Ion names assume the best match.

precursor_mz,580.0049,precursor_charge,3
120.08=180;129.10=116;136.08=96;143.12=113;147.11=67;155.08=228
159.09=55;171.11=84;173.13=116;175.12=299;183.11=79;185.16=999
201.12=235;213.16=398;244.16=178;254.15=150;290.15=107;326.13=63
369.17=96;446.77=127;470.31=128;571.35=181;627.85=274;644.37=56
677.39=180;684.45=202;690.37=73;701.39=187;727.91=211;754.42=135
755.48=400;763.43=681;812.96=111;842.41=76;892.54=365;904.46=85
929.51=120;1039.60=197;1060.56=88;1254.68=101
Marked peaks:
ion	m/z
y1 +R	175.12
y4 +PVV	470.31
y6 +IT	684.45
y7 +A	755.48
y8 +H	892.54
y8++	446.77
y9 +F	1039.60
y11 +SQ	1254.68
y11++	627.85
y12++ +V	677.39
y13++ +T	727.91
y14++ +A	763.43
y15++ +V	812.96
b2 +IV	213.16
y14-H2O++	754.42
a2	185.16
internal VA-CO	143.12
internal VA	171.11
internal TV-CO	173.13
internal TV-H2O	183.11
internal TV	201.12
F immonium	120.08
Shortlist:
* IVATVSQFHAITPVVR	0.99
Molecular formula: C80H132N22O21
Mass error: -0.5 ppm
Matched intensity: 74%
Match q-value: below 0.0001
Protein match: Lipoprotein (Pden_1990, A1B3I8)
Location: 101-116
Measured neutral mass: 1736.993 Da

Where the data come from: Biological source: Paracoccus denitrificans SD1. Recorded for this sample: material: cells. Proteins were digested with trypsin. Measured on Orbitrap Exploris 480 (HCD).